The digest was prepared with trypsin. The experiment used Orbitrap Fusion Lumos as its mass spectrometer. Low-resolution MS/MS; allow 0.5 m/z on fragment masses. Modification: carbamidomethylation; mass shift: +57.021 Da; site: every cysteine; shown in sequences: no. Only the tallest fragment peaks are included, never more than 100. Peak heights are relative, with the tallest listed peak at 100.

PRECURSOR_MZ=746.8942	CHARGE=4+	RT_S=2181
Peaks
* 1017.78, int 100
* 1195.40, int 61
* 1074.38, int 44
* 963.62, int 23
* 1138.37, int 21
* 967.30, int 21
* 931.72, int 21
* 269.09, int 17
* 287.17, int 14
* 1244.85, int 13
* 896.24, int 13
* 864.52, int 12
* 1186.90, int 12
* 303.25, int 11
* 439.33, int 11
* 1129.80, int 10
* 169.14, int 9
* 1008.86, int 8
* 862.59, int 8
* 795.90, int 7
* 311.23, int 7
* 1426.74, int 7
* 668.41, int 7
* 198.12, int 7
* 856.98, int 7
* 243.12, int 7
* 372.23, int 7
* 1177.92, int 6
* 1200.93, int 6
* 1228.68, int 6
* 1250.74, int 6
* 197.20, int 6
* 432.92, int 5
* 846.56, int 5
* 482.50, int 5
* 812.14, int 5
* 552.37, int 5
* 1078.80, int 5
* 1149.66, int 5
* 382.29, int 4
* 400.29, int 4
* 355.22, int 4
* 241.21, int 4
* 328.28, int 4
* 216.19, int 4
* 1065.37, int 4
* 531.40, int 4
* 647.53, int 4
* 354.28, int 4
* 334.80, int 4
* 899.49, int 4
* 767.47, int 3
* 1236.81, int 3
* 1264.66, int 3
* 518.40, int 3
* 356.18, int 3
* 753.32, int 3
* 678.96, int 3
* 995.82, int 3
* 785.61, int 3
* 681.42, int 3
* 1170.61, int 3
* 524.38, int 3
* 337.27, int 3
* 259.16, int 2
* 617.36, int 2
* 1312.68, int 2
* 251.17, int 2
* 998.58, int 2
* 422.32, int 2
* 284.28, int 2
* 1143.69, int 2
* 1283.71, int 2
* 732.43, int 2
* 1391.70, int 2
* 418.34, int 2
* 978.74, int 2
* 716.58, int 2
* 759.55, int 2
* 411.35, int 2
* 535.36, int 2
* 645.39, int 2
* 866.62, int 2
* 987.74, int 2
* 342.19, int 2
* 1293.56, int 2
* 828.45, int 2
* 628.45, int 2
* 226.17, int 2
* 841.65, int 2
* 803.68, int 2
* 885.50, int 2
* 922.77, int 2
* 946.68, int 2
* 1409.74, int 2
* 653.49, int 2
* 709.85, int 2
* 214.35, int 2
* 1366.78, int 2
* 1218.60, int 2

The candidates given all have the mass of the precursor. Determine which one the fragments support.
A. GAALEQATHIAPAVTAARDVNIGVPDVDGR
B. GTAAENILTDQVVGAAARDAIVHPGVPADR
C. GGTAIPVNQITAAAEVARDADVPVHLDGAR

The peptide is GGTAIPVNQITAAAEVARDADVPVHLDGAR (C).

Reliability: almost certain
Labelled peaks: 1017.78 = y20++, 1195.40 = y23++, 1074.38 = y21++, 963.62 = y9+, 1138.37 = y22++, 967.30 = y19++, 931.72 = y18++, 269.09 = b4-H2O+, 287.17 = b4+, 1244.85 = y24++, 896.24 = y17++, 864.52 = y8+, 1186.90 = y23-NH3++, 303.25 = y3+, 795.90 = y15++, 668.41 = y6+, 198.12 = b3-H2O+, 372.23 = a5+, 846.56 = y8-H2O+, 1149.66 = y11+, 382.29 = b5-H2O+, 216.19 = b3+, 531.40 = y5+, 767.47 = y7+, 1264.66 = y12+, 259.16 = a4+, 418.34 = y4+